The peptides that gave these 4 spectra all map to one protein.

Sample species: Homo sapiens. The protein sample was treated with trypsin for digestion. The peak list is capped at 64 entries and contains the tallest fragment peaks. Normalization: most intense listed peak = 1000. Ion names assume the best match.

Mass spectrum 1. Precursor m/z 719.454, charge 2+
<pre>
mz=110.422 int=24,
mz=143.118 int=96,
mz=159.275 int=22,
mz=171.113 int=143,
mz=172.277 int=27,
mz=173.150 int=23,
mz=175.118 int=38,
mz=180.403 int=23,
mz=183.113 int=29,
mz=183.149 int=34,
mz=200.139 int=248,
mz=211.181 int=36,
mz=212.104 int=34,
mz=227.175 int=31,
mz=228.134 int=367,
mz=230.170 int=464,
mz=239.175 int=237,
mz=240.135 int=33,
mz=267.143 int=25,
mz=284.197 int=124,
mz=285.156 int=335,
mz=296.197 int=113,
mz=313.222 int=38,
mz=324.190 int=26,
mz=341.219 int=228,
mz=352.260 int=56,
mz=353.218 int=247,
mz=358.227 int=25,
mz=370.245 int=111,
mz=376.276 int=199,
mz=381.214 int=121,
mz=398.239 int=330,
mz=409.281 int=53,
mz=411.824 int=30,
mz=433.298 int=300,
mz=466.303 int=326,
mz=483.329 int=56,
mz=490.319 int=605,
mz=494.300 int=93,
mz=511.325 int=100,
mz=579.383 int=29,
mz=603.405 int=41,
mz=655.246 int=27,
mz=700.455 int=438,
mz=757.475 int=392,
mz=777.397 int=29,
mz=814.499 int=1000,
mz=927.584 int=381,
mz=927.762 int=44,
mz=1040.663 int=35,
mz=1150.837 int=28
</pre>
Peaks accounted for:
143.118	a2
171.113	b2
200.139	int(IN-CO)
212.104	int(GGP)
227.175	int(LL)
228.134	int(IN)
230.170	whole tag
284.197	b3
285.156	int(GIN)
341.219	int(INL)
370.245	a4
376.276	y1
381.214	b4-NH3
398.239	b4
433.298	y2
483.329	a5
490.319	y3
494.300	b5-NH3
511.325	b5
603.405	y4
700.455	y5
757.475	y6
814.499	y7
927.584	y8
1040.663	y9
Call: LGINLLGGPLGGK[TMT6plex]
Est. probability: 0.99

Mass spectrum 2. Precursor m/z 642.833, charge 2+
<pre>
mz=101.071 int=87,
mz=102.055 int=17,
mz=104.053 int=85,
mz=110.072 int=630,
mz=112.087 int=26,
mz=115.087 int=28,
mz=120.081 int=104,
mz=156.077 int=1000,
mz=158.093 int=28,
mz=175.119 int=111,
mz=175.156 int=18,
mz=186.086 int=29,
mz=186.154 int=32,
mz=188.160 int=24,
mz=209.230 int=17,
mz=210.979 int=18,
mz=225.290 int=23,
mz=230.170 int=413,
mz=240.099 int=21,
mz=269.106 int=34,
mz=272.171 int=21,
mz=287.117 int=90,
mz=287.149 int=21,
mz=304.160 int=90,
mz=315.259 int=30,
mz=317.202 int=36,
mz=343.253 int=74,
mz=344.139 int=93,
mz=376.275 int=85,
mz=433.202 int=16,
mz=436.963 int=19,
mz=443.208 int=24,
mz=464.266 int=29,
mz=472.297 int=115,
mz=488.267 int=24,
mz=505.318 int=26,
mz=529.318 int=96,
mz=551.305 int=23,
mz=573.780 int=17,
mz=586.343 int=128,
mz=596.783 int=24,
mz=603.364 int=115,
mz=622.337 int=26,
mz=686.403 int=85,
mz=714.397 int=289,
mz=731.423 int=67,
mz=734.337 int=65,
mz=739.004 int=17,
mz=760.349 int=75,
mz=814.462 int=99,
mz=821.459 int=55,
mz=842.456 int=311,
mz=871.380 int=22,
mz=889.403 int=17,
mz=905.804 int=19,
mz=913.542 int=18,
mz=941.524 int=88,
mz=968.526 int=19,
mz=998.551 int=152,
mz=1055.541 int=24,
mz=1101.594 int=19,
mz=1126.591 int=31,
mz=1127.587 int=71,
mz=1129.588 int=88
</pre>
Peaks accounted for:
101.071	imm(Q)
102.055	imm(E)
104.053	imm(M)
110.072	imm(H)
156.077	y1
158.093	int(GQ-CO)
186.086	int(GQ)
230.170	whole tag
269.106	y2-H2O
287.117	y2
315.259	a1
343.253	b1
344.139	y3
443.208	y4
472.297	b2
529.318	b3
586.343	b4
686.403	a5
714.397	b5
814.462	a6
842.456	b6
941.524	b7
998.551	b8
1101.594	a9
1129.588	b9
Call: [TMT6plex]-LEGGQQVGMH
Est. probability: 0.99

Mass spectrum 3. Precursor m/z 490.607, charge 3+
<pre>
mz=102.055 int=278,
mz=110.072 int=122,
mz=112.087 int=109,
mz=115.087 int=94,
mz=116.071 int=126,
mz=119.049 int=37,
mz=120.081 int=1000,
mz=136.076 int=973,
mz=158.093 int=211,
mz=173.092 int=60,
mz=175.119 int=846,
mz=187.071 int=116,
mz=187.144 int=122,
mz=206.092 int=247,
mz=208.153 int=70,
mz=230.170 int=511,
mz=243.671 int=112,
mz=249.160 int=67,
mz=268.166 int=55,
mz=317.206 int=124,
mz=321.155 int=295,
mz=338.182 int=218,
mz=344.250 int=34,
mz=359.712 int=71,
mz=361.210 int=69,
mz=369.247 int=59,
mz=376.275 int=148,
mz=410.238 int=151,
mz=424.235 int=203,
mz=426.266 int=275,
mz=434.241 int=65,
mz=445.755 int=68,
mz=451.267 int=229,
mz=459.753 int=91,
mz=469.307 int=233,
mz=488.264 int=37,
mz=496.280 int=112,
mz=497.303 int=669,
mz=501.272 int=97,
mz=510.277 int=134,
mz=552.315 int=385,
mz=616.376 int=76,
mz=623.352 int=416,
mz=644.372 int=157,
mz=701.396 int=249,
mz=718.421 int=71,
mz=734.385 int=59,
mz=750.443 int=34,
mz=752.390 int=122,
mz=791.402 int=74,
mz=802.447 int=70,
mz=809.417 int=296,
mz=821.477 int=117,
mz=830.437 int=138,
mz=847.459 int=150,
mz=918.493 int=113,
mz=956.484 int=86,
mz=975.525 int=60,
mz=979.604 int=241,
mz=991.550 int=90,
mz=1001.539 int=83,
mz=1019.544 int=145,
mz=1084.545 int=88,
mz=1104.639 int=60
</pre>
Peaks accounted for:
102.055	imm(E)
112.087	imm(R-NH3)
120.081	imm(F)
136.076	imm(Y)
158.093	y1-NH3
173.092	int(AT)
175.119	y1
187.071	int(GE)
230.170	whole tag
321.155	y2-NH3
338.182	y2
359.712	b5 2+
424.235	b6 2+
426.266	b2-NH3
434.241	y3-NH3
451.267	y3
459.753	b7 2+
497.303	b3-NH3
501.272	b8-H2O 2+
510.277	b8 2+
552.315	y4
623.352	y5
644.372	b4-NH3
701.396	b5-NH3
718.421	b5
734.385	y6-H2O
752.390	y6
791.402	y7-H2O
809.417	y7
830.437	b6-NH3
847.459	b6
918.493	b7
956.484	y8
991.550	a8
1001.539	b8-H2O
1019.544	b8
1084.545	y10
Call: [TMT6plex]-RGAFGEATLYR
Est. probability: 0.99

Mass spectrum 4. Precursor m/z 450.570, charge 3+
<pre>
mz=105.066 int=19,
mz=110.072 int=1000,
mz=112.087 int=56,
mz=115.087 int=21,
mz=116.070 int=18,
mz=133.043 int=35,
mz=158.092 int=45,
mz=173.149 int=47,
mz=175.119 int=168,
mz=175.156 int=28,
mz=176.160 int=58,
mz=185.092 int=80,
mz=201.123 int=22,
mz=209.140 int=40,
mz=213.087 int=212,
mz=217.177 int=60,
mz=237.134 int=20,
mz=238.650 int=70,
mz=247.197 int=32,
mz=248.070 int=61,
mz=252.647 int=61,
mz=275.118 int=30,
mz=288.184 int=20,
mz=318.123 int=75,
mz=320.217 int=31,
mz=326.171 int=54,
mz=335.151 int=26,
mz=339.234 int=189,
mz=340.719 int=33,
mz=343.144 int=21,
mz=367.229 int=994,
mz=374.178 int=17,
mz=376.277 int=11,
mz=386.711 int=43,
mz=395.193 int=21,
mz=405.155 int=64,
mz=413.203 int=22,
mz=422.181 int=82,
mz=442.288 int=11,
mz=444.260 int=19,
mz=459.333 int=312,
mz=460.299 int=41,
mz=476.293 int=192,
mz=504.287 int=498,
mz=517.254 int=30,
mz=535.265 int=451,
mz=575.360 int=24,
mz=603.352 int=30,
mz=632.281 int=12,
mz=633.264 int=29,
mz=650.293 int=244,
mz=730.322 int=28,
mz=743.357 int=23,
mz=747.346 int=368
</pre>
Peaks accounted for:
110.072	imm(H)
112.087	imm(R-NH3)
133.043	imm(C(cam))
158.092	y1-NH3
175.119	y1
185.092	int(PD-CO)
201.123	int(LS)
209.140	int(HV-CO)
213.087	int(PD)
237.134	int(HV)
248.070	int(SC[Carbamidomethyl])
252.647	b2 2+
318.123	y2-NH3
326.171	int(PDL)
335.151	y2
339.234	a1
367.229	b1
374.178	y6 2+
405.155	y3-NH3
413.203	int(PDLS)
422.181	y3
476.293	a2
504.287	b2
517.254	y4-H2O
535.265	y4
575.360	a3
603.352	b3
632.281	y5-H2O
633.264	y5-NH3
650.293	y5
730.322	y6-NH3
747.346	y6
Call: [TMT6plex]-HHVPDLSC[Carbamidomethyl]R
Est. probability: 0.99

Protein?
Serine/threonine-protein kinase Nek9 (NEK9, Q8TD19).

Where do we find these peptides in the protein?
RGAFGEATLYR (60-70), LGINLLGGPLGGK (638-650), HHVPDLSCR (708-716), LEGGQQVGMH (934-943).

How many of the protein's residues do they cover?
4% coverage, from 43 of 979 residues.